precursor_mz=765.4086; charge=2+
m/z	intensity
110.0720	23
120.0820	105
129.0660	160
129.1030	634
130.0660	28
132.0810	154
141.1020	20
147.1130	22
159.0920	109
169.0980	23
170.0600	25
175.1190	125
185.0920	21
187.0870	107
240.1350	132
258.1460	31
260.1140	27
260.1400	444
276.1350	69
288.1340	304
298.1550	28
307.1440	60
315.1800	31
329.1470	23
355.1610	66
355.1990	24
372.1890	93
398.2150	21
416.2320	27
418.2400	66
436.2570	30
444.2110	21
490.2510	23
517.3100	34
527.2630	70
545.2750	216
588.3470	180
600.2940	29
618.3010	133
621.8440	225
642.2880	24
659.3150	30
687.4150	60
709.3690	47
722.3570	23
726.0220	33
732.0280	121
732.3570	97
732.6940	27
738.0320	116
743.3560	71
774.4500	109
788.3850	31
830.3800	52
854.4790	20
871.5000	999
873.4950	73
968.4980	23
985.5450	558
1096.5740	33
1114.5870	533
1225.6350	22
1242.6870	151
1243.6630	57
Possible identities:
#1 TWKENPSVAVATAR - 99%
PTMs: none | Precursor error: +1.9 ppm | Share of listed intensity explained: 65% | Source protein: E2 ubiquitin-conjugating enzyme (NCU02113, Q7SDM1) | Protein positions: 127-140 | Species: Neurospora crassa | Residues the ladder does not order: T1-W2, A11-A13
What each peak is:
m/z 175.1190: y1+ +R
m/z 418.2400: y4+ +ATA
m/z 517.3100: y5+ +V
m/z 588.3470: y6+ +A
m/z 687.4150: y7+ +V
m/z 774.4500: y8+ +S
m/z 871.5000: y9+ +P
m/z 436.2570: y9++
m/z 985.5450: y10+ +N
m/z 1114.5870: y11+ +E
m/z 1242.6870: y12+ +K
m/z 621.8440: y12++
m/z 288.1340: b2+ +TW
m/z 416.2320: b3+ +K
m/z 545.2750: b4+ +E
m/z 659.3150: b5+ +N
m/z 854.4790: y9-NH3+
m/z 1096.5740: y11-H2O+
m/z 398.2150: b3-H2O+
m/z 527.2630: b4-H2O+
m/z 642.2880: b5-NH3+
m/z 260.1400: a2+
m/z 185.0920: internal PS
m/z 240.1350: internal KE-H2O
m/z 258.1460: internal KE
m/z 315.1800: internal WK
m/z 355.1990: internal PSVA
m/z 372.1890: internal KEN
m/z 159.0920: imm W

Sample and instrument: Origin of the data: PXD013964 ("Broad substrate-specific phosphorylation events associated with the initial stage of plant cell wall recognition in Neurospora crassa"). The sample derives from Neurospora crassa. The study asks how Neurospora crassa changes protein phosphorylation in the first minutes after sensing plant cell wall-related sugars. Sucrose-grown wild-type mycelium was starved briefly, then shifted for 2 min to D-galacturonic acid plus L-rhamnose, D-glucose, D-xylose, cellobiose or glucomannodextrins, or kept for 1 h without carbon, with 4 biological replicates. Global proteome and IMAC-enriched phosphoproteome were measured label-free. Mycelia lysed, reduced, alkylated, trypsin digested, C18 desalted; 200 µg peptides enriched for phosphopeptides by Fe3+-NTA IMAC; label-free LC-MS/MS on Q Exactive (HF) for global and phospho-proteome. Recorded for this sample: strain: FGSC 2489; genotype: wild type; medium: Vogel's salts, pre-grown on 2% sucrose; treatment: D-xylose; dose: 2 mM; time: 2 minute. Enzyme: trypsin.